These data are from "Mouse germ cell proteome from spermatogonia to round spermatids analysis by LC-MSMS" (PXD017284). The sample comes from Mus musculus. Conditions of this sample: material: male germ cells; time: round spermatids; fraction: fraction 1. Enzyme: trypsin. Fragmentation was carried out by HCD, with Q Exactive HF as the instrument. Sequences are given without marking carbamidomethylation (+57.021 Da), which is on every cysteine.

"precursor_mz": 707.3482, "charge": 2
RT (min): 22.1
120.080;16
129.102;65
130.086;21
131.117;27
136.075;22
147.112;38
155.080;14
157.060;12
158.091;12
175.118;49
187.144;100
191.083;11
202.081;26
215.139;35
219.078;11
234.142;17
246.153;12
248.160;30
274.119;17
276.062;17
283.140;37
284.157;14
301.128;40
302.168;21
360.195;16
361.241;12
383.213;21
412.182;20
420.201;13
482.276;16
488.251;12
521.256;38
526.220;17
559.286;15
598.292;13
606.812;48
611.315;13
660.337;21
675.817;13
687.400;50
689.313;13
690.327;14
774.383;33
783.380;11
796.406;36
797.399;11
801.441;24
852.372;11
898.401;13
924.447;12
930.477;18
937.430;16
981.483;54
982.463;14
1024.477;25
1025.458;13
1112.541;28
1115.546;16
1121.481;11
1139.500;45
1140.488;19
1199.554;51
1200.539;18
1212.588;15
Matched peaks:
- a2+, 187.144
- y9+, 981.483
- y11+, 1199.554
- y1+, 175.118
- y7+, 796.406
- b2+, 215.139
- y10+, 1112.541
- y3+, 383.213
- b3+, 302.168
- y4+, 482.276
- b3-H2O+, 284.157
- y5+, 611.315
- y2+, 246.153
- y1-NH3+, 158.091
- y8+, 924.447
Candidates, best first:
- TISMGQGQEVHAR (0.99)
Mods: none
Elemental formula: C57H96N20O20S
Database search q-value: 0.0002
Taxon: Mus musculus
Precursor neutral mass: 1412.682 Da